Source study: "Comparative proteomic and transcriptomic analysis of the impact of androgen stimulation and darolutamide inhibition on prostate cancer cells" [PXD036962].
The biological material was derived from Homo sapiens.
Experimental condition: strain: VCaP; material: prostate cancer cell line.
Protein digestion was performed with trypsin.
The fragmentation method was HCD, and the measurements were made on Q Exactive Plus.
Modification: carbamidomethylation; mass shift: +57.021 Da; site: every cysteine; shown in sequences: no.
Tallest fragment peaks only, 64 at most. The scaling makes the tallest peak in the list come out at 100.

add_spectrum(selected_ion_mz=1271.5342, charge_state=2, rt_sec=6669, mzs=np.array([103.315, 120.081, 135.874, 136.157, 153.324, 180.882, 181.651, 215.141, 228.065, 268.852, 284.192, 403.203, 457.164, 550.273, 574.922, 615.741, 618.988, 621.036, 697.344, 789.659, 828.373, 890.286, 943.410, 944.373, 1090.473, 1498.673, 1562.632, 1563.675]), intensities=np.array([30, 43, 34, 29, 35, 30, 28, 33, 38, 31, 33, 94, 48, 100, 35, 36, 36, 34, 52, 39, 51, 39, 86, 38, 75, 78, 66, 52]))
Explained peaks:
immonium F	120.081
y5	403.203
b6-H2O	457.164
y6	550.273
y7	697.344
y8	828.373
y9	943.410
y10	1090.473
y14-CH4SO	1498.673
Peptide call: EGGSGSPSFSSPM[Oxidation]DIFDMFFGGGGR [90%]
Modified residues: oxidation on M13 | Chemical formula: C110H156N28O38S2 | Monoisotopic mass: 2541.0577 Da | Intensity explained: 47% | Bonds covered: 6 of 24 | From protein: DnaJ homolog subfamily A member 4 (DNAJA4, Q8WW22) | Protein's organism: Homo sapiens